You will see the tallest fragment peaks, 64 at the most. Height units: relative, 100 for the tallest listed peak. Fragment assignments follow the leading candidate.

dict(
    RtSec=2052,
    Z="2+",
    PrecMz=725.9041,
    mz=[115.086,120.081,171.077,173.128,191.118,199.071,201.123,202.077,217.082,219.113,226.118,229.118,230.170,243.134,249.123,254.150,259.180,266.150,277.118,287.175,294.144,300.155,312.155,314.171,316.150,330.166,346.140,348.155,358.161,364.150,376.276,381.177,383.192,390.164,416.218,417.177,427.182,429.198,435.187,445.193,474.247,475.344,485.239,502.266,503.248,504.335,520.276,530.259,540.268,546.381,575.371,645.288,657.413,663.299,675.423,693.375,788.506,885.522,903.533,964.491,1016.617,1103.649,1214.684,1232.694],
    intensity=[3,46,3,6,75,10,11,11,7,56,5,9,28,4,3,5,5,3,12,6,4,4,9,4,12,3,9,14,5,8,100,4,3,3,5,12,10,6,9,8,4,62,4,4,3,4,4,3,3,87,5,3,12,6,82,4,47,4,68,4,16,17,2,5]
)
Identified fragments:
y1 376.276
y3 546.381
y4 675.423
a2 191.118
y6 903.533
y2 475.344
b2 219.113
y5 788.506
imm F 120.081
tag ion 230.170
y8 1103.649
y7 1016.617
b3 348.155
b4-H2O 417.177
int. SLD 316.150
int. FE 277.118
y4-H2O 657.413
int. SL 201.123
int. ES-H2O 199.071
b4 435.187
int. LD 229.118
int. ESL-H2O 312.155
int. FES-H2O 346.140
int. FES 364.150
int. ESLD 445.193
int. ES 217.082
int. SL-CO 173.128
b6 663.299
int. DLEA 429.198
int. DLE 358.161
y9 1232.694
int. EAV 300.155
y6-H2O 885.522
int. LEA 314.171
int. LE 243.134
int. FE-CO 249.123
b5-H2O 530.259
b6-H2O 645.288
int. ESL 330.166
y9-H2O 1214.684
Top hit: AFESLDLEAVK(tmt)
Conf.: 0.99
Modifications: a TMT 6/10/11-plex tag on K11
Elemental formula: C63[13C]4H108N13[15N]O21
Mass error: +1.3 ppm
Share of listed intensity explained: 89%
Bonds covered: 9 of 10
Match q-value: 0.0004
Observed mass: 1449.794 Da

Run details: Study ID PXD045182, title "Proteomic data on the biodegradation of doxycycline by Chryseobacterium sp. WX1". The sample under study is from Chryseobacterium sp. P567. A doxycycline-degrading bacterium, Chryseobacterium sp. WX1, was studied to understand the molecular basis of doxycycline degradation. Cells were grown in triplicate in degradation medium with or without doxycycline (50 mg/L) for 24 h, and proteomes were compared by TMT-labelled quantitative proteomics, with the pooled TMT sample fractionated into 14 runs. Sample details: strain: WX1; material: cells; time: 24 h; medium: doxycycline degradation medium. The digestion used trypsin. Peptides were fragmented with HCD and the spectra were recorded on Orbitrap Exploris 480.